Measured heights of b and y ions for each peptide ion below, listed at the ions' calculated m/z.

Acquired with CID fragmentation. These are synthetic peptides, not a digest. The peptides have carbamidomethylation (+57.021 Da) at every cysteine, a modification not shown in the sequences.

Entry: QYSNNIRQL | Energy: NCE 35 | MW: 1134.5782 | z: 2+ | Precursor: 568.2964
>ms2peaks
260.160 / 12 [y(2)]
292.129 / 6 [b(2)]
416.262 / 100 [y(3)]
422.735 / 18 [y(7)(2+)]
438.720 / 12 [b(7)(2+)]
493.204 / 18 [b(4)]
502.749 / 88 [b(8)(2+)]
504.267 / 12 [y(8)(2+)]
529.346 / 41 [y(4)]
643.389 / 18 [y(5)]
720.331 / 6 [b(6)]
757.432 / 12 [y(6)]
844.464 / 41 [y(7)]
876.432 / 6 [b(7)]

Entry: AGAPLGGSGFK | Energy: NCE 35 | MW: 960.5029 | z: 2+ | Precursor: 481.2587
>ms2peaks
200.103 / 6 [b(3)]
381.711 / 100 [y(8)(2+)]
410.240 / 6 [b(5)]
417.229 / 24 [y(9)(2+)]
445.740 / 1 [y(10)(2+)]
467.261 / 2 [b(6)]
495.256 / 3 [y(5)]
552.278 / 13 [y(6)]
665.362 / 4 [y(7)]
762.414 / 29 [y(8)]
815.405 / 1 [b(10)]
833.452 / 1 [y(9)]

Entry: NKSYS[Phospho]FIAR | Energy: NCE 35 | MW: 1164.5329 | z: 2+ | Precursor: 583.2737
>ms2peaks
175.119 / 10 [y(1)]
243.145 / 47 [b(2)]
246.156 / 24 [y(2)]
247.124 / 2 [b(4)(2+)]
253.658 / 2 [y(4)(2+)]
330.177 / 17 [b(3)]
337.157 / 4 [y(5)(2+)]
359.240 / 11 [y(3)]
404.157 / 3 [b(6)(2+)]
418.689 / 3 [y(6)(2+)]
460.699 / 14 [b(7)(2+)]
462.205 / 2 [y(7)(2+)]
493.241 / 26 [b(4)]
496.218 / 5 [b(8)(2+)]
506.309 / 57 [y(4)]
526.252 / 99 [y(8)(2+)]
660.239 / 2 [b(5)]
673.307 / 26 [y(5)]
807.307 / 14 [b(6)]
836.370 / 20 [y(6)]
920.391 / 22 [b(7)]
923.402 / 100 [y(7)]
991.428 / 15 [b(8)]

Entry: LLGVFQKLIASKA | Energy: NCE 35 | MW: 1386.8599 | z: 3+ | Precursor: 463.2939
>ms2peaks
227.175 / 11 [b(2)]
284.197 / 2 [b(3)]
305.182 / 1 [y(3)]
376.219 / 12 [y(4)]
383.265 / 3 [b(4)]
429.774 / 1 [y(8)(2+)]
450.289 / 8 [b(8)(2+)]
489.303 / 7 [y(5)]
503.308 / 18 [y(9)(2+)]
506.831 / 7 [b(9)(2+)]
542.350 / 1 [b(10)(2+)]
552.842 / 3 [y(10)(2+)]
581.353 / 100 [y(11)(2+)]
602.387 / 1 [y(6)]
637.895 / 17 [y(12)(2+)]
649.913 / 2 [b(12)(2+)]
658.392 / 1 [b(6)]
786.487 / 2 [b(7)]
899.571 / 3 [b(8)]

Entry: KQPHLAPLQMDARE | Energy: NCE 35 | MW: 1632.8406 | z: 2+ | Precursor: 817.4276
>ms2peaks
257.161 / 2 [b(2)]
304.162 / 2 [y(2)]
375.199 / 26 [y(3)]
431.708 / 2 [y(7)(2+)]
490.226 / 2 [y(4)]
491.272 / 3 [b(4)]
572.818 / 2 [b(10)(2+)]
604.357 / 11 [b(5)]
621.266 / 3 [y(5)]
640.824 / 15 [y(11)(2+)]
665.850 / 1 [b(12)(2+)]
675.394 / 16 [b(6)]
689.351 / 100 [y(12)(2+)]
743.901 / 27 [b(13)(2+)]
749.325 / 2 [y(6)]
753.380 / 18 [y(13)(2+)]
772.446 / 1 [b(7)]
959.461 / 54 [y(8)]
1013.589 / 2 [b(9)]
1030.499 / 43 [y(9)]
1143.583 / 19 [y(10)]
1144.630 / 14 [b(10)]
1259.656 / 25 [b(11)]
1280.642 / 4 [y(11)]
1377.694 / 36 [y(12)]

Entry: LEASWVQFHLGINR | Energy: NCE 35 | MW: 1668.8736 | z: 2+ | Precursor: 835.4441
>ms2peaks
243.134 / 3 [b(2)]
289.162 / 9 [y(2)]
314.171 / 6 [b(3)]
401.203 / 2 [b(4)]
402.246 / 7 [y(3)]
428.743 / 5 [y(7)(2+)]
459.267 / 60 [y(4)]
492.772 / 2 [y(8)(2+)]
542.307 / 10 [y(9)(2+)]
572.352 / 56 [y(5)]
587.282 / 5 [b(5)]
606.314 / 3 [b(10)(2+)]
634.825 / 2 [b(11)(2+)]
635.346 / 23 [y(10)(2+)]
678.862 / 36 [y(11)(2+)]
686.351 / 12 [b(6)]
691.367 / 4 [b(12)(2+)]
709.410 / 81 [y(6)]
714.381 / 86 [y(12)(2+)]
748.388 / 2 [b(13)(2+)]
778.902 / 36 [y(13)(2+)]
814.409 / 14 [b(7)]
856.479 / 69 [y(7)]
961.478 / 8 [b(8)]
984.537 / 100 [y(8)]
1083.606 / 65 [y(9)]
1098.537 / 30 [b(9)]
1211.621 / 41 [b(10)]
1268.642 / 8 [b(11)]
1269.685 / 18 [y(10)]
1356.717 / 7 [y(11)]
1381.726 / 14 [b(12)]
1427.754 / 6 [y(12)]
1495.769 / 10 [b(13)]

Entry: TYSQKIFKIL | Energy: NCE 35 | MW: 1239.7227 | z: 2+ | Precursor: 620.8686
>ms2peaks
245.186 / 9 [y(2)]
265.118 / 12 [b(2)]
352.150 / 3 [b(3)]
373.281 / 5 [y(3)]
445.297 / 1 [y(7)(2+)]
480.209 / 4 [b(4)]
488.813 / 23 [y(8)(2+)]
498.779 / 8 [b(8)(2+)]
520.349 / 7 [y(4)]
555.321 / 100 [b(9)(2+)]
570.345 / 3 [y(9)(2+)]
608.304 / 3 [b(5)]
633.433 / 3 [y(5)]
721.388 / 15 [b(6)]
761.528 / 6 [y(6)]
868.456 / 16 [b(7)]
889.587 / 2 [y(7)]
976.619 / 17 [y(8)]
996.551 / 18 [b(8)]
1109.635 / 1 [b(9)]